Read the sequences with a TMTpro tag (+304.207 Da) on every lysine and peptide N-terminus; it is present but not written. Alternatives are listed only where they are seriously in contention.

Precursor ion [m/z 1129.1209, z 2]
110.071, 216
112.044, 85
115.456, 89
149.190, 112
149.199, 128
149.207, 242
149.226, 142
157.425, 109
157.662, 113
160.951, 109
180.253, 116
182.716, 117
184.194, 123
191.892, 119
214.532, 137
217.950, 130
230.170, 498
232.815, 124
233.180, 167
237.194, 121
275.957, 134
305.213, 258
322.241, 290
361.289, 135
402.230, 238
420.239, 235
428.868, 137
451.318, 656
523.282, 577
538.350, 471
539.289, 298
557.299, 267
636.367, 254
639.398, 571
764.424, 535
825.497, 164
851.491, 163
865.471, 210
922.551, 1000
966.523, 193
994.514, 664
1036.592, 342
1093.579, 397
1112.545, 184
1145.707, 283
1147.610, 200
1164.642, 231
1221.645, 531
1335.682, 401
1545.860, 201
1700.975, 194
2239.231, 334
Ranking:
#1 W(+31.99)LQTEVQNPSVTSK [90%]
Calculated mass: 2256.2247 Da
Error: +1.1 ppm
Intensity explained: 54%
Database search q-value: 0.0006
Taxon: Mus musculus
Measured neutral mass: 2256.227 Da
Residues whose order the peaks leave open: S10-V11
Matched peaks: 305.213 [tag ion]; 451.318 [y1]; 523.282 [b1]; 538.350 [y2]; 636.367 [b2]; 639.398 [y3]; 764.424 [b3]; 825.497 [y5]; 865.471 [b4]; 922.551 [y6]; 966.523 [a5]; 994.514 [b5]; 1036.592 [y7]; 1093.579 [b6]; 1164.642 [y8]; 1221.645 [b7]; 1335.682 [b8]

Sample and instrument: The analysed material came from Mus musculus. Recorded for this sample: strain: C57BL/6J; genotype: wild type; mixed in run: ages 6, 15, 24 and 30 months. Digestion: trypsin. The measurements were made on Orbitrap Fusion Lumos.